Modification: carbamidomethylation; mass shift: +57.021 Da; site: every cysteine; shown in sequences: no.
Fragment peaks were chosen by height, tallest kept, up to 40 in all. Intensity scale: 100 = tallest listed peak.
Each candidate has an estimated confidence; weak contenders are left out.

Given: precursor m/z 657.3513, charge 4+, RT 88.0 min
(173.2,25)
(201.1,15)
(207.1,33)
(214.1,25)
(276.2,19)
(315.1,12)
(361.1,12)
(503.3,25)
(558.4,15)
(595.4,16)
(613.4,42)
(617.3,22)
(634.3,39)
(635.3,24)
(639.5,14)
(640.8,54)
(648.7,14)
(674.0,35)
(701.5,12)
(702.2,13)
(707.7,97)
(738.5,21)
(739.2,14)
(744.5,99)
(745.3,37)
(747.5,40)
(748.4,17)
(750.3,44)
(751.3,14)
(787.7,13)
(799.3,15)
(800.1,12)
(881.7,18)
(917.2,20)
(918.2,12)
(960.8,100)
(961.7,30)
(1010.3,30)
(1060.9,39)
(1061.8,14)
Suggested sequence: GSSFQTVSALFRENLNKLMTNLR, probability 99%
PTMs: none; Formula: C114H188N34O35S; Calculated monoisotopic mass: 2625.3697 Da; Precursor mass error: +2.4 ppm; Backbone bonds with an ion: 10 of 22; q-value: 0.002; Observed mass: 2625.376 Da
Peak identities:
* 214.1 = b3-H2O
* 361.1 = b4-H2O
* 503.3 = y4
* 617.3 = y5-NH3
* 634.3 = y5
* 640.8 = y16^3
* 707.7 = y18^3
* 747.5 = y6
* 748.4 = y6 iso1
* 750.3 = y19^3
* 799.3 = y20^3
* 881.7 = y14^2
* 917.2 = y15^2
* 960.8 = y16^2
* 1010.3 = y17^2
* 1060.9 = y18^2

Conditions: The material is from Homo sapiens. Sample conditions: material: skeletal muscle biopsy; clinical group: healthy (no neuromuscular disorder); extract: whole tissue protein lysate, tryptic digest. Proteolytic enzyme: trypsin. The mass spectrometer used was Orbitrap Fusion Lumos, with HCD as the fragmentation method. Fragment masses are of low resolution, good to about 0.5 m/z.